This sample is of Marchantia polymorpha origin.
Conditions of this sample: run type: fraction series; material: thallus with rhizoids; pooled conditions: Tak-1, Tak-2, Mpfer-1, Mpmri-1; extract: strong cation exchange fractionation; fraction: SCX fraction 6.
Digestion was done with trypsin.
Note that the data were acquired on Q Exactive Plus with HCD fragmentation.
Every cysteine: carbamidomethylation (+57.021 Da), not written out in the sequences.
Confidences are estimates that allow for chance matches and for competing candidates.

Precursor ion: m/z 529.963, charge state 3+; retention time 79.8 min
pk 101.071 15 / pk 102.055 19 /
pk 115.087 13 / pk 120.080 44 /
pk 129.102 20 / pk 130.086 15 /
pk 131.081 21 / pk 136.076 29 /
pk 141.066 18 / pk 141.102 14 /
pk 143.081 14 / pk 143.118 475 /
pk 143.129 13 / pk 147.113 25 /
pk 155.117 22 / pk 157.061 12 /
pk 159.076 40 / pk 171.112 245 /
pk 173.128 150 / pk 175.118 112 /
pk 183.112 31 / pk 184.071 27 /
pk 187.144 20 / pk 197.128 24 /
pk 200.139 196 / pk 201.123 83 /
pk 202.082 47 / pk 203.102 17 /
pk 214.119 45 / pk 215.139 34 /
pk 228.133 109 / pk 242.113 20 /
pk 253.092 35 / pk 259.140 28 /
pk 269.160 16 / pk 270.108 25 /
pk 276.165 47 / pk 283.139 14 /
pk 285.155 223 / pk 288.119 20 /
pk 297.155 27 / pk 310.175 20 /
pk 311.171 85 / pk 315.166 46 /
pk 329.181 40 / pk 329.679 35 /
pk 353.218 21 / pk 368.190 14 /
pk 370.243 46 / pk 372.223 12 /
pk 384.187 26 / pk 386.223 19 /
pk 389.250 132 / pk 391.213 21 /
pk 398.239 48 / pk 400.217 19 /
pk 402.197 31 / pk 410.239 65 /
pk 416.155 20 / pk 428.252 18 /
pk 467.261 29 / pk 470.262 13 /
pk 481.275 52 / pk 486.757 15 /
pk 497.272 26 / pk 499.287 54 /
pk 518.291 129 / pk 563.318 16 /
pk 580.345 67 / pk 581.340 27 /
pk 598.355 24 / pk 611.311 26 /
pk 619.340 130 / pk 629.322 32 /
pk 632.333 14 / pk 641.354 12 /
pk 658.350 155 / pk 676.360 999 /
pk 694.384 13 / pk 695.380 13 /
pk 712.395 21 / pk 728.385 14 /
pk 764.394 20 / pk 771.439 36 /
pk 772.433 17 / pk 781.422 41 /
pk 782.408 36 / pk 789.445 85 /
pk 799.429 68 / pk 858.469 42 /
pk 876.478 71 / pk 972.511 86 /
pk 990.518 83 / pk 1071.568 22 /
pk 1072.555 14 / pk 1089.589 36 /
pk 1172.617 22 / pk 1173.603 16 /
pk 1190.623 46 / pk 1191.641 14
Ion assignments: y1 +R = 175.118, y2 +T = 276.165, y3 +L = 389.250, y4 +E = 518.291, y5 +T = 619.340, y5++ = 310.175, y6 +G = 676.360, y7 +I = 789.445, y8 +S = 876.478, y9 +N = 990.518, y10 +V = 1089.589, b2 +AV = 171.112, b3 +N = 285.155, b4 +I = 398.239, b5 +T = 499.287, b6 +V = 598.355, b7 +N = 712.395, b8 +S = 799.429, y2-NH3 = 259.140, y3-NH3 = 372.223, y6-H2O = 658.350, y6-H2O++ = 329.679, y7-H2O = 771.439, y7-H2O++ = 386.223, y8-H2O = 858.469, y9-H2O = 972.511, y9-H2O++ = 486.757, y10-H2O = 1071.568, y10-NH3 = 1072.555, y11-H2O = 1172.617, y11-NH3 = 1173.603, b5-H2O = 481.275, b6-H2O = 580.345, b7-H2O = 694.384, b8-H2O = 781.422, b8-NH3 = 782.408, a2 = 143.118, a4 = 370.243, int(GT-CO) = 131.081, int(GT-H2O) = 141.066, int(GT) = 159.076, int(TV-CO) = 173.128, int(TV-H2O) = 183.112, int(NS-H2O) = 184.071, int(IT-CO) = 187.144, int(IT-H2O) = 197.128, int(NI-CO) = 200.139, int(TV) = 201.123, int(NS) = 202.082, int(VN) = 214.119, int(IT) = 215.139, int(NI) = 228.133, int(GTE-H2O) = 270.108, int(GTE) = 288.119, int(TVN-H2O) = 297.155, int(NIT-H2O) = 311.171, int(TVN) = 315.166, int(NIT) = 329.181, int(TVNS) = 402.197, int(VNIT) = 428.252, immonium E = 102.055
Match: AVNITVNSIGTELTR
Probability: 99%
Bonds covered: 13 of 14
Protein match: V-type proton ATPase subunit (AXG93_1762s1020, A0A176WB61)
Position in protein: 220-234
Species: Marchantia polymorpha
Observed mass: 1586.867 Da
Order taken from the database: A1-V2